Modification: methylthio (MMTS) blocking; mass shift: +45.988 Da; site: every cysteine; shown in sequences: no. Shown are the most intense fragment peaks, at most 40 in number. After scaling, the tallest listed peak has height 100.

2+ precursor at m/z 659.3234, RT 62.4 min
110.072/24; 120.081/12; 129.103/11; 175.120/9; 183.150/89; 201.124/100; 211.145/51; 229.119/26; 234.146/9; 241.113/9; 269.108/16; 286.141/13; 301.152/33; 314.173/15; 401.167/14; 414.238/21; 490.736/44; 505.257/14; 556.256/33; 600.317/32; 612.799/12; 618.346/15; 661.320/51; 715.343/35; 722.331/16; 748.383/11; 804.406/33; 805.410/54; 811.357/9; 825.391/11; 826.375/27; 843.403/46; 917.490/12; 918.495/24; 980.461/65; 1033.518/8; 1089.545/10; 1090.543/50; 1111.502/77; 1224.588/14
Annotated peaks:
ion	m/z
y1+	175.120
a2+	201.124
b2+	229.119
b3+	286.141
int EIA	314.173
b4+	401.167
y5+	505.257
y6+	618.346
y8+	804.406
y9+	917.490
y11+	1089.545
ID: DIGDLGEIAMGAR (confidence 90%)
Chemical formula: C54H92N16O20S | Explained intensity: 23% | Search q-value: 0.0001 | Protein match: DNA ligase 1 (CDC9, P04819) | Residues: 235-247 | Organism: Saccharomyces cerevisiae | Measured neutral mass: 1316.632 Da

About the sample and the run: Sample origin: Saccharomyces cerevisiae. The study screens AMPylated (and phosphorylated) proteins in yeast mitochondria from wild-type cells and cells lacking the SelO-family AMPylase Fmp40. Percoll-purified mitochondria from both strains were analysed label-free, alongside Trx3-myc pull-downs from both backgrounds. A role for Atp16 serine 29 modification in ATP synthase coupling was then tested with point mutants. Recorded for this sample: material: mitochondria; method: Orbitrap Exploris 480, DDA positive mode. Digestion: trypsin.